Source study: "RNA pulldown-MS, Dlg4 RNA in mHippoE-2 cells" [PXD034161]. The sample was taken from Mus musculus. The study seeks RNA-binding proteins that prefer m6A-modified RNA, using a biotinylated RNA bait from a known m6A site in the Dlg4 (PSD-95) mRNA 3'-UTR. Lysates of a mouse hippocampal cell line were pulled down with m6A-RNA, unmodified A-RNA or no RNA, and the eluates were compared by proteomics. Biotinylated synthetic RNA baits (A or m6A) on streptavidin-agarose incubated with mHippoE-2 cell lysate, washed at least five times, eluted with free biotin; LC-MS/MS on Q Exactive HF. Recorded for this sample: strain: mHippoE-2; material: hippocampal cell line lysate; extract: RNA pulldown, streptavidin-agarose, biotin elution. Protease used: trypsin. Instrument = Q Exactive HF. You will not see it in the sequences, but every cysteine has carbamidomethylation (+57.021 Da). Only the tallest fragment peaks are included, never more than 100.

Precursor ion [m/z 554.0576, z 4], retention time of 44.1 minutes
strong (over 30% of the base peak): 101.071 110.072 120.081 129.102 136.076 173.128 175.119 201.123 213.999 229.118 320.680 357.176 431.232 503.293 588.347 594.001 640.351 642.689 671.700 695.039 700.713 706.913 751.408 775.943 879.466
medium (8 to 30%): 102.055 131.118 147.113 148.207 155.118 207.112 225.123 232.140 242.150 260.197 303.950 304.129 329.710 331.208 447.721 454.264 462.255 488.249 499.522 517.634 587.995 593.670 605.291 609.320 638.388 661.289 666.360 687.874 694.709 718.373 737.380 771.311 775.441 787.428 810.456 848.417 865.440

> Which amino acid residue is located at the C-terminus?
R (arginine).

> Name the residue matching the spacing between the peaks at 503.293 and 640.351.
The separation is 137.058, consistent with histidine (H) at residue mass 137.059.

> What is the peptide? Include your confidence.
LSSFTQHHRPVIAVHSGIAR [0.99]

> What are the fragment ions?
mz,ion
101.071,Q immonium
110.072,H immonium
120.081,F immonium
173.128,a2
175.119,y1
201.123,b2
242.150,int(GIA)
320.680,y6 2+
503.293,y5
593.670,y16 3+
638.388,y12 2+
640.351,y6
642.689,y17 3+
671.700,y18 3+
700.713,y19 3+
706.913,y13 2+
775.441,y14 2+
787.428,b14 2+
810.456,y8

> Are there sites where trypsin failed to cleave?
The peptide contains none.

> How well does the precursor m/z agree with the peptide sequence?
Error in ppm: +1.6 (calculated m/z 554.0567).

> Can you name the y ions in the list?
y1, y5, y6, y8, y12, y13, y14, y16, y17, y18 and y19.